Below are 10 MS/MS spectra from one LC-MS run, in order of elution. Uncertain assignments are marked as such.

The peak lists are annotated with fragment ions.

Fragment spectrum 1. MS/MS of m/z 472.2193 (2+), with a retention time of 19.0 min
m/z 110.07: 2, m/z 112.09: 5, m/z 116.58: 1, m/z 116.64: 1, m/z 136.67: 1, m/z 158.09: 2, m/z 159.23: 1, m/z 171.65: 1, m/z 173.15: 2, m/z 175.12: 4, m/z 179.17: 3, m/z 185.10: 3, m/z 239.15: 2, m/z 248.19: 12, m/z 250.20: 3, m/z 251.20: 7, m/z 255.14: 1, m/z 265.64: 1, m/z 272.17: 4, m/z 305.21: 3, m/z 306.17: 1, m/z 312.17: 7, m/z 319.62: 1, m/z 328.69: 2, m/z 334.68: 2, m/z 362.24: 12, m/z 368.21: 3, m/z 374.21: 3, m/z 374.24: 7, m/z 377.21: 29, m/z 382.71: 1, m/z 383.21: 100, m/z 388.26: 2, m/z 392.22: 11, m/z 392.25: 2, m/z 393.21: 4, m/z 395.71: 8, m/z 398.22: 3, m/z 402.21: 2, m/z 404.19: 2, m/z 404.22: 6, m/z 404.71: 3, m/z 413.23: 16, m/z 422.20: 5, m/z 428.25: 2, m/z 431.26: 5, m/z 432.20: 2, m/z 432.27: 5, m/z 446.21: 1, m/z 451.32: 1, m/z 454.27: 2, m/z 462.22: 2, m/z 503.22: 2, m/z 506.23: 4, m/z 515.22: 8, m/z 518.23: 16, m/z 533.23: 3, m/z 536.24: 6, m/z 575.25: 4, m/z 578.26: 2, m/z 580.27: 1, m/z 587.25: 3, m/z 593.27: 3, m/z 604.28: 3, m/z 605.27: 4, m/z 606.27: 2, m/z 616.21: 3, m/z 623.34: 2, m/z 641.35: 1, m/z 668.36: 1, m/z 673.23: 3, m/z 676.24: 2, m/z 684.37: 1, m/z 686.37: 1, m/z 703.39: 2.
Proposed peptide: unassigned

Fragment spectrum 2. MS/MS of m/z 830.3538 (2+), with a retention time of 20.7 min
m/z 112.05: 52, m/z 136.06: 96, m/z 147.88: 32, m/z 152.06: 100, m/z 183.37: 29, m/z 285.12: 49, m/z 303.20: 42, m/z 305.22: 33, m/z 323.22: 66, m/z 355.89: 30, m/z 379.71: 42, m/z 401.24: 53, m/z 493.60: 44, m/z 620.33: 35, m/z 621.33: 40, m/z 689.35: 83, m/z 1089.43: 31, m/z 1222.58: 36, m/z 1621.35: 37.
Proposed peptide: unknown

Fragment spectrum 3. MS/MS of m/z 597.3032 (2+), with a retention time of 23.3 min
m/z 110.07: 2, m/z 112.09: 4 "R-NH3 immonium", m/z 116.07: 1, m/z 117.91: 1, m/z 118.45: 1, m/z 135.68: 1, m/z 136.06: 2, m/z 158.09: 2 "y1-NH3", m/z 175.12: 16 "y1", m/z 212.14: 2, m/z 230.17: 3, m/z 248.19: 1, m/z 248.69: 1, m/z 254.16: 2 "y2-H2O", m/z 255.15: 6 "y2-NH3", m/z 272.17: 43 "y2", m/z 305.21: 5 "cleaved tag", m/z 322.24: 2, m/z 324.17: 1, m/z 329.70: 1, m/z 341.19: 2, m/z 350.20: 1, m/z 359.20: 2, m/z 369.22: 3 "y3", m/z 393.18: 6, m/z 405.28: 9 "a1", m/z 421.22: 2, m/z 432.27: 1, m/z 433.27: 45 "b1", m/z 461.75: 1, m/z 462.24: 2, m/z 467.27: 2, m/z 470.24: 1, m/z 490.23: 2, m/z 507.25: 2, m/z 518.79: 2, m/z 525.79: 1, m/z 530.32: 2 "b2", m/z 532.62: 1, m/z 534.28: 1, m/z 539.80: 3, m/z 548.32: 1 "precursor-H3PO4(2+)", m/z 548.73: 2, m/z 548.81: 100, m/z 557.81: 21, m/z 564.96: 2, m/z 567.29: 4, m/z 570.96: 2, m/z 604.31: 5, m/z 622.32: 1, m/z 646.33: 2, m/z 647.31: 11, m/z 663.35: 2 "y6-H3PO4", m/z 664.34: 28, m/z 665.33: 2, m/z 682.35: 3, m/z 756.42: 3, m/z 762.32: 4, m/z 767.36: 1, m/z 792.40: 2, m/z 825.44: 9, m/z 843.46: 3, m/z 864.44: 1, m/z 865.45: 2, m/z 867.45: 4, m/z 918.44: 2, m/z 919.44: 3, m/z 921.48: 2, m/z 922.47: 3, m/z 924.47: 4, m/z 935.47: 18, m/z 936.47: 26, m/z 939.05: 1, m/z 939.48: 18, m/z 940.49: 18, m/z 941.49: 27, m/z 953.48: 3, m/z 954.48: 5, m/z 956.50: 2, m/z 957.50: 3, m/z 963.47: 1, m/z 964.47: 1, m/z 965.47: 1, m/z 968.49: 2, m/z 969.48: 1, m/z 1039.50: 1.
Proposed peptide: [+304.2071]-QPQS[+79.9663]PPR
Posterior probability: 55%

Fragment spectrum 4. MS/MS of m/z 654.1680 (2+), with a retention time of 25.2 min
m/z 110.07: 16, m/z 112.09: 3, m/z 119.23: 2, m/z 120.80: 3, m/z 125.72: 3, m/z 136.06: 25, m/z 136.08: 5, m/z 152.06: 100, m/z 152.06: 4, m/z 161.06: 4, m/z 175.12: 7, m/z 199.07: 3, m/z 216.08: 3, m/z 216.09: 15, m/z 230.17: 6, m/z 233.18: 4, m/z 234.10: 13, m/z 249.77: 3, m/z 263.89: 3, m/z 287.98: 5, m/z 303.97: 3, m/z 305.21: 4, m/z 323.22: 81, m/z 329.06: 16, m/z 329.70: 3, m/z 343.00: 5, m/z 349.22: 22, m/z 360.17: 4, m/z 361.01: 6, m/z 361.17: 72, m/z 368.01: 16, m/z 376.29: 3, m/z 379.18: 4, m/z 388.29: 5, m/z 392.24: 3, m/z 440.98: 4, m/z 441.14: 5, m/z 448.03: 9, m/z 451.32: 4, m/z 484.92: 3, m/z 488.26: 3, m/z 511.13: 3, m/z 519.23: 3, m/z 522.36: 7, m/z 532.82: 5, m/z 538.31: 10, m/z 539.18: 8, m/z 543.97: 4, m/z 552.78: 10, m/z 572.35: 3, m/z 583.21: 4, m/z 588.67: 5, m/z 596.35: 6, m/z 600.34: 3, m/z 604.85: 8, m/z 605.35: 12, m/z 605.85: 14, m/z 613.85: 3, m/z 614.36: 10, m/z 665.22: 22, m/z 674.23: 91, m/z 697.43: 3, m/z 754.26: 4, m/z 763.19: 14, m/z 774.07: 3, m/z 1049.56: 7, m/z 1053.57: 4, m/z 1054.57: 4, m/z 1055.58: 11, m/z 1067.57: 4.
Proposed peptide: unassigned

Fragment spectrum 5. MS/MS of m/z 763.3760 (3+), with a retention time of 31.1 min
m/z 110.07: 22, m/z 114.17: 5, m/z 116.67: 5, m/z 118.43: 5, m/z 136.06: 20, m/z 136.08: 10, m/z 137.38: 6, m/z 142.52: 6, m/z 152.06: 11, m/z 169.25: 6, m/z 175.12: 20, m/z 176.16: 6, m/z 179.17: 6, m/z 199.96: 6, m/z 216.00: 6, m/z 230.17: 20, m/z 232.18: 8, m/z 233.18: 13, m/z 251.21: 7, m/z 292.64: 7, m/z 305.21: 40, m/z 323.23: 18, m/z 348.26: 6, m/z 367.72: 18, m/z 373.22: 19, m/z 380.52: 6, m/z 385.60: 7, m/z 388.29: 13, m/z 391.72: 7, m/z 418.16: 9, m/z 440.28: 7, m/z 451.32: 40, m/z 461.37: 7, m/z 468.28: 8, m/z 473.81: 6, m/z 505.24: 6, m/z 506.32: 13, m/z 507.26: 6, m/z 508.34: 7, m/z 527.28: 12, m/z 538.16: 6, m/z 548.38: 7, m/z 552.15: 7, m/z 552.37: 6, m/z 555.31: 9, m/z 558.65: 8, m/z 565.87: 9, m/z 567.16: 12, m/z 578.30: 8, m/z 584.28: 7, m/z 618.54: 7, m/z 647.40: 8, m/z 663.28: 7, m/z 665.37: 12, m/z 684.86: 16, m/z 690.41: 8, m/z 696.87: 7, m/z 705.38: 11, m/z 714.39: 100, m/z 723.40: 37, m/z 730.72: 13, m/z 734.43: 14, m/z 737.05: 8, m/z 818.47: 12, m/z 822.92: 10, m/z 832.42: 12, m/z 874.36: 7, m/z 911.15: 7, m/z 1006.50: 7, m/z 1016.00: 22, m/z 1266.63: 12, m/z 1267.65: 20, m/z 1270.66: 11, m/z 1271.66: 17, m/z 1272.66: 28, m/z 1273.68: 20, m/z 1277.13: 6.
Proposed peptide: unassigned

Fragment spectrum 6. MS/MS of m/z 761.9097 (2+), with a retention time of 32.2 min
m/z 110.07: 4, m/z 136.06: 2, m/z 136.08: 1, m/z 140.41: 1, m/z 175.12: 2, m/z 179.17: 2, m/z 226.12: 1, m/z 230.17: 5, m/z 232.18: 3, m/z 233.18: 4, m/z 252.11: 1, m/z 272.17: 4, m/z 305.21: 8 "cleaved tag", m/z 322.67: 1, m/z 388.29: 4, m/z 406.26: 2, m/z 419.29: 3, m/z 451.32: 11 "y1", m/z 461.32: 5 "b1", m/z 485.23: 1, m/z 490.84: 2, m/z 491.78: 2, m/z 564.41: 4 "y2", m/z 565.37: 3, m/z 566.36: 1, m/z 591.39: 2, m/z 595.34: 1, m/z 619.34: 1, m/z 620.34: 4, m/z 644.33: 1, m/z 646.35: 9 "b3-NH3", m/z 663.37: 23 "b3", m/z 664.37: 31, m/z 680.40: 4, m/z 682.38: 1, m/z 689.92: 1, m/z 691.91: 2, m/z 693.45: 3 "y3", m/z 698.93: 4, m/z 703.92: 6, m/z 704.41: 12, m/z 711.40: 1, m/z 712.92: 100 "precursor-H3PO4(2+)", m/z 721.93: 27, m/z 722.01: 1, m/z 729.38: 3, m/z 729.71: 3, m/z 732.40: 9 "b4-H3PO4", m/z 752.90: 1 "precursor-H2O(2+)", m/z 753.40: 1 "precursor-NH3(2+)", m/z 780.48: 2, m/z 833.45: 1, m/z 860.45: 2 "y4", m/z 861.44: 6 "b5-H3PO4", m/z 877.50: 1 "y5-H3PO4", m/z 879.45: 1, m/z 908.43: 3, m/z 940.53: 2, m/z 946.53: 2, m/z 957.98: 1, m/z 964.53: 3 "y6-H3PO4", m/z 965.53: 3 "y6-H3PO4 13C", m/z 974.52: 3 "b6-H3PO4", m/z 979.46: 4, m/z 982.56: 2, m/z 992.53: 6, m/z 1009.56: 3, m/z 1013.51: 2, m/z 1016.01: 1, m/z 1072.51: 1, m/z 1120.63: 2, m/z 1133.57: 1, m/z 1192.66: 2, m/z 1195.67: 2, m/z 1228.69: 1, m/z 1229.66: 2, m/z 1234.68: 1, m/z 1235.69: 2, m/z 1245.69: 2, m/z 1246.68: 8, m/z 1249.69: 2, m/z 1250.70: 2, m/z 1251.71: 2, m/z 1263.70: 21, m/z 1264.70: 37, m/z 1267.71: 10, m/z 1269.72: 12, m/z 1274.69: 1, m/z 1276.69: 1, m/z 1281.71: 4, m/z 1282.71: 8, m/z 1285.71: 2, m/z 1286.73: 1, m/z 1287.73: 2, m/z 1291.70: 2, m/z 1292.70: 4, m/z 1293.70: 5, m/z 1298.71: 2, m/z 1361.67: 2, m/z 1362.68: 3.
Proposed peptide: [+304.2071]-RSDS[+79.9663]ELK[+304.2071]
Posterior probability: 90%
PTMs: a TMTpro tag on the N-terminus, phosphorylation on S4 and a TMTpro tag on K7
Precursor error: -0.0 ppm

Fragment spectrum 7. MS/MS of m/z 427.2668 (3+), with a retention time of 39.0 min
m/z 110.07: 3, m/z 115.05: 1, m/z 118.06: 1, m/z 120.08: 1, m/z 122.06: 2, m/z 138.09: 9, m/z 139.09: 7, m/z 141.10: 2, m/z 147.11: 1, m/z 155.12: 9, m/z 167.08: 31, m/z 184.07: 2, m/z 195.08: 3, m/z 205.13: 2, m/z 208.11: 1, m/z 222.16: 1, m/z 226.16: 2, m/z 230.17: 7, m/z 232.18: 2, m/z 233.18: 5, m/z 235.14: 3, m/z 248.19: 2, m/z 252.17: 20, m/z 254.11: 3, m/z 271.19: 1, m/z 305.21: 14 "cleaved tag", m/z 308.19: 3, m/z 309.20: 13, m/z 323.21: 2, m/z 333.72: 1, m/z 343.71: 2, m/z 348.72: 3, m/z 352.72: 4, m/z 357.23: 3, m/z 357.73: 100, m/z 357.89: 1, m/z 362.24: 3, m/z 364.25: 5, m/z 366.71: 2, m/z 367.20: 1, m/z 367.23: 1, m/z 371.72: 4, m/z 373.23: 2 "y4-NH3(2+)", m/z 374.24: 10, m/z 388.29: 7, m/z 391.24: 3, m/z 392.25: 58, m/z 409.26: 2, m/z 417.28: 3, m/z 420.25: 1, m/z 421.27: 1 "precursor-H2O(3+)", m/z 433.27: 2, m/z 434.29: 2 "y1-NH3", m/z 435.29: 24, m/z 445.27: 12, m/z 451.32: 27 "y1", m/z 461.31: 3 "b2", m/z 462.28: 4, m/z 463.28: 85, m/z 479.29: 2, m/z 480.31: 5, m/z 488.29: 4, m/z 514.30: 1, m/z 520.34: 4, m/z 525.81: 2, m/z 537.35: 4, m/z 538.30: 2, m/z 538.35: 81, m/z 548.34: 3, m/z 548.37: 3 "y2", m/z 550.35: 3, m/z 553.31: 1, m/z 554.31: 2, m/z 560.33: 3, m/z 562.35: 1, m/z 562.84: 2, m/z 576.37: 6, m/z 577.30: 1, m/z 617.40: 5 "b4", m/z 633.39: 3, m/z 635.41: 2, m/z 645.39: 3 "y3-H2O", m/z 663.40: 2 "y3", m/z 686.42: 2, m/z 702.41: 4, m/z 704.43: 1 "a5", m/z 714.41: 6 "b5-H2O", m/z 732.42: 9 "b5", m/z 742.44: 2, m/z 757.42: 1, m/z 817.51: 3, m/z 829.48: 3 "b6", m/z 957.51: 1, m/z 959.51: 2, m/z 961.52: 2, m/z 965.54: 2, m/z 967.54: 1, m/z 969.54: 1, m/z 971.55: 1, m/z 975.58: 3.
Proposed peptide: [+304.2071]-VGGVDPK[+304.2071]
Posterior probability: 40%

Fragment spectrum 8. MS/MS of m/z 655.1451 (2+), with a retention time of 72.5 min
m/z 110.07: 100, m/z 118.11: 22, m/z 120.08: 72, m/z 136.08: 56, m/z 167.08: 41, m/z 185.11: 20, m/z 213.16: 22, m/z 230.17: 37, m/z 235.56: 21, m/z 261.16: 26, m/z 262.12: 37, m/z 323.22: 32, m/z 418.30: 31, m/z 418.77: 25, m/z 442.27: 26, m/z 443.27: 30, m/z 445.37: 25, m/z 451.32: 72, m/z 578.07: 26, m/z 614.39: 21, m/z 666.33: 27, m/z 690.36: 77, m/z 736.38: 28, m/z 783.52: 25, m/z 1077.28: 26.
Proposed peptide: unassigned

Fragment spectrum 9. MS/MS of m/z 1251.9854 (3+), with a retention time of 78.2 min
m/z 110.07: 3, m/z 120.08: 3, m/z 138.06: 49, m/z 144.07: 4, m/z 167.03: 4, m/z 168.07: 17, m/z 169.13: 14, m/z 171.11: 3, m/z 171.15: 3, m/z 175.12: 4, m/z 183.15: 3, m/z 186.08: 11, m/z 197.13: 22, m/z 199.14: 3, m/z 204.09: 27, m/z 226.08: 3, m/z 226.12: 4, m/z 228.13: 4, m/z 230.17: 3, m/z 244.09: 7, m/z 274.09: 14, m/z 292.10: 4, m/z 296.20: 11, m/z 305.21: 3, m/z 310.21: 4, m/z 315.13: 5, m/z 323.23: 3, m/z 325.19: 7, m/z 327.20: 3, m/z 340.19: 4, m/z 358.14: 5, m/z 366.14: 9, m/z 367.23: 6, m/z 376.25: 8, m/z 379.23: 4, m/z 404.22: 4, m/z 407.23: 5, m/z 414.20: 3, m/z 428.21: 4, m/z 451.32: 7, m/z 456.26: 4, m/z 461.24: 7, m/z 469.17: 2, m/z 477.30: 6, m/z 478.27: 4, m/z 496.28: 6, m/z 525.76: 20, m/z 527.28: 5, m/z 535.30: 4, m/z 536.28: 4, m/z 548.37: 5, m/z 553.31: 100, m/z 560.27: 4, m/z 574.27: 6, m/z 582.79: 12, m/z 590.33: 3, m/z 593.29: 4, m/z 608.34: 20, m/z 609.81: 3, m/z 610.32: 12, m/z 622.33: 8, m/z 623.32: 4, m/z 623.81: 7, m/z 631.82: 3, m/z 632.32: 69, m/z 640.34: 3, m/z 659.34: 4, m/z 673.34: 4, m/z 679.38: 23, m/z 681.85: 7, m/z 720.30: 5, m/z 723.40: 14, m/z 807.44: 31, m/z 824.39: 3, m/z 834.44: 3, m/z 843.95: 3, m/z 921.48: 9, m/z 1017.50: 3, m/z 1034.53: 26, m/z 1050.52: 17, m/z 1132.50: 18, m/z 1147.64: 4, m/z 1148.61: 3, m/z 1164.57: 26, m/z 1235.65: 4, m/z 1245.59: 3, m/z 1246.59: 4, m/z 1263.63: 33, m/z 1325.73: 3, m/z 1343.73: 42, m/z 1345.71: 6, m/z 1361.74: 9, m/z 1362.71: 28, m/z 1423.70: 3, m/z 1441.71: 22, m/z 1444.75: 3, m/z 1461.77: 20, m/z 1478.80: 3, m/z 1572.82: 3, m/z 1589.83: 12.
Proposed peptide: unidentified

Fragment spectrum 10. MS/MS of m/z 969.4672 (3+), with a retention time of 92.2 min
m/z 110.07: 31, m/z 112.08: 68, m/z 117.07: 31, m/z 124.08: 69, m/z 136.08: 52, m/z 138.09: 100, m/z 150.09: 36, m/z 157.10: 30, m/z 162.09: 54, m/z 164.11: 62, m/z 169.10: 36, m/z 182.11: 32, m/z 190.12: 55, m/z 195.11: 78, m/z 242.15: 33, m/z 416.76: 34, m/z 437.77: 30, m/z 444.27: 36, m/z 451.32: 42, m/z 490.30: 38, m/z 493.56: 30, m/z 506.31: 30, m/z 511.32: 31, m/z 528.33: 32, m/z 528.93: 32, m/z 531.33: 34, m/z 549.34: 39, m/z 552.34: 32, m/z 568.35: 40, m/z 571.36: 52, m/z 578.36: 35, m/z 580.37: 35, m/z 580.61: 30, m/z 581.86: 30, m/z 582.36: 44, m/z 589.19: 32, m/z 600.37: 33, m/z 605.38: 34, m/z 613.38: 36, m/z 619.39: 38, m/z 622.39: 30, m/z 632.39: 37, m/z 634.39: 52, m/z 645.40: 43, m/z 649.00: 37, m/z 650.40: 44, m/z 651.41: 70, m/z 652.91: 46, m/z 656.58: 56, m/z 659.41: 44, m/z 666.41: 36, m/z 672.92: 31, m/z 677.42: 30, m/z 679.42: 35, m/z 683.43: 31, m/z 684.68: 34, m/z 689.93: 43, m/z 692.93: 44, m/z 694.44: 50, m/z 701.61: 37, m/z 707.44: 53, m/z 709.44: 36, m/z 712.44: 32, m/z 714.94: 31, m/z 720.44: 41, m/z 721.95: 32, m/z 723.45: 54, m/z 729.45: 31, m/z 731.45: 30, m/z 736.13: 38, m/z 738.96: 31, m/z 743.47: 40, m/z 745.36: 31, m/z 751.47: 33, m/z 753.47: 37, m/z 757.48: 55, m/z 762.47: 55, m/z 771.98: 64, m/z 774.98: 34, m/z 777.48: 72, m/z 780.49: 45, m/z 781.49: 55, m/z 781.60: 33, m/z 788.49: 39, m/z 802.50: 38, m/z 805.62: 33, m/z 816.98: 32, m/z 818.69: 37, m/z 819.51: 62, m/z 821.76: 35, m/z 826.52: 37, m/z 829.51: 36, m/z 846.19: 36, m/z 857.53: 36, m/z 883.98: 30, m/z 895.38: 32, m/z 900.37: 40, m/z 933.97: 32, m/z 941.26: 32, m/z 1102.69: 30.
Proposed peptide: no confident match

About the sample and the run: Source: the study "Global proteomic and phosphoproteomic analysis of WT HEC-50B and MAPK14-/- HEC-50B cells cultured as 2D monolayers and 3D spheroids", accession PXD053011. Biological source: Homo sapiens. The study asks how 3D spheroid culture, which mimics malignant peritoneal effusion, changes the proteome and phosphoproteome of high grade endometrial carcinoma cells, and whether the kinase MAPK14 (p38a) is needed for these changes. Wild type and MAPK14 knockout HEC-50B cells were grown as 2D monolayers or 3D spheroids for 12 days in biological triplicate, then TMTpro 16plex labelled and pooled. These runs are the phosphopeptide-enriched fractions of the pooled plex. Sample details: strain: HEC-50B; material: cells; time: 12 days culture; extract: phosphopeptides (Fe-NTA enrichment); mixed conditions: wild type and MAPK14 knockout, 2D monolayer and 3D spheroid; fraction: 4. Proteins were digested with trypsin. Tandem mass spectra were obtained on Orbitrap Exploris 480 by means of HCD fragmentation.